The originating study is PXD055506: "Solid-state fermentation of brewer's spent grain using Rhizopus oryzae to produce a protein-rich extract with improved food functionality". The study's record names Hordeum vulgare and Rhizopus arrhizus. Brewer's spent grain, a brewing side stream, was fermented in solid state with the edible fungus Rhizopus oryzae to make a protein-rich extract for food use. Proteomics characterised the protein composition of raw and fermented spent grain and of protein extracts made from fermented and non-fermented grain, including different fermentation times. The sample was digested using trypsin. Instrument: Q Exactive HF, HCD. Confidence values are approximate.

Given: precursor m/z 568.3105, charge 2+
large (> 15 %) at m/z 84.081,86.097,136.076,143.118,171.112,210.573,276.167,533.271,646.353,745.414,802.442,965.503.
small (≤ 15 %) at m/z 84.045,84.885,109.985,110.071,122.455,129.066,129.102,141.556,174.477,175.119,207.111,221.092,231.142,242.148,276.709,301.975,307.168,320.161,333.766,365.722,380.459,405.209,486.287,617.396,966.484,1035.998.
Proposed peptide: VAYGVIQETR
Certainty: near certain
Modified residues: none; Formula: C50H82N14O16; Precursor error: +2.7 ppm; Matched intensity: 71%; Bond coverage: 8 of 9; Observed mass: 1134.606 Da
Explained peaks: Y immonium at 136.076 | y5 at 646.353 | L/I immonium at 86.097 | y7 at 802.442 | a2 at 143.118 | y8 at 965.503 | b2 at 171.112 | y4 at 533.271 | y2 at 276.167 | y6 at 745.414 | internal-YG at 221.092 | y1 at 175.119 | internal-YGV at 320.161 | internal-IQ at 242.148 | y3 at 405.209 | E-H2O immonium at 84.045